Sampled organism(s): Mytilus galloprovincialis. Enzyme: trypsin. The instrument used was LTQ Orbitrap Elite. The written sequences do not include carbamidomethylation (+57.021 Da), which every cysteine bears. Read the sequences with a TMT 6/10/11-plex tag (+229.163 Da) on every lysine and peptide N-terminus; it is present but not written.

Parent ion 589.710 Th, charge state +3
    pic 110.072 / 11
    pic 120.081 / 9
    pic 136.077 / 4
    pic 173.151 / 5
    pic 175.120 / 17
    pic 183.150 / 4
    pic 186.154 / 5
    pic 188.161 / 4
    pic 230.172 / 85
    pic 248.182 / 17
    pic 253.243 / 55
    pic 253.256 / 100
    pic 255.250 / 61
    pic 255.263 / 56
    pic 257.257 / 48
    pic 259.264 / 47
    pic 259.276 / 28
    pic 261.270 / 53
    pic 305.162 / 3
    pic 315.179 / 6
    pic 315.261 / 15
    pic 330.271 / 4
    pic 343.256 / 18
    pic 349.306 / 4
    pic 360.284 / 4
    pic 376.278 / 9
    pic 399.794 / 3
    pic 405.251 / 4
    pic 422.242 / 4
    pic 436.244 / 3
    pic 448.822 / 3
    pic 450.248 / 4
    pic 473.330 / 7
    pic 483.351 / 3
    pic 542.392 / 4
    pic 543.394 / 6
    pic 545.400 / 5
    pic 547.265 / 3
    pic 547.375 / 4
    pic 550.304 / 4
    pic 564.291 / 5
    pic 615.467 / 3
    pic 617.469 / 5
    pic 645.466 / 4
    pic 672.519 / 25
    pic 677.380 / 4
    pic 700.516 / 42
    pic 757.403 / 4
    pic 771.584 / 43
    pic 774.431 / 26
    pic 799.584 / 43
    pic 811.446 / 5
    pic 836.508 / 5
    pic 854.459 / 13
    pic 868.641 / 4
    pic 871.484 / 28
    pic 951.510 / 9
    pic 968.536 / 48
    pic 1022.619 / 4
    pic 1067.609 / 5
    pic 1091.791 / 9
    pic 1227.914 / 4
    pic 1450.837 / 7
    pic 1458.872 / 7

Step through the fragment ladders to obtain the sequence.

The precursor sits at m/z 589.710 with charge 3+, so the neutral mass is 1766.108 Da.

y ladder from the C-terminus, baseline water + proton = 19.018:
y1 175.120: +156.102 = R
y3 450.248: +275.128 = a gap that fits F + Q (order open)
y4 564.291: +114.043 = N
y5 677.380: +113.089 = L/I
y6 774.431: +97.051 = P
y7 871.484: +97.053 = P
y8 968.536: +97.052 = P
y9 1067.609: +99.073 = V
What remains between the final y ion and the whole peptide (MH+)? 699.51 = a gap that fits K(+229.16) + L/I, after taking off the terminal +229.16 (order open)

With a proton (1.007) as the starting point, the b ladder from the N-terminus reads:
b1 343.256: +342.249 = L/I with the terminal +229.16
b2 700.516: +357.260 = K(+229.16)
b3 799.584: +99.068 = V

These singly charged ions give only part of the sequence: LKVPPPLN[275.128 Da]R. L is written for L/I.

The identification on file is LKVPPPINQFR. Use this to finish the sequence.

275.128 Da is QF, whose residues add up to 275.127.
The whole peptide comes to 1766.097 Da, against 1766.108 measured.

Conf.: 99%
Annotation:
175.120: y1
450.248: y3
564.291: y4
677.380: y5
774.431: y6
871.484: y7
436.244: y7++
968.536: y8
1067.609: y9
343.256: b1
700.516: b2
799.584: b3
448.822: b4++
305.162: y2-NH3
547.265: y4-NH3
757.403: y6-NH3
854.459: y7-NH3
951.510: y8-NH3
315.261: a1
672.519: a2
771.584: a3
405.251: int PPPI
422.242: int PPIN
550.304: int PPINQ
120.081: immonium F
230.172: whole tag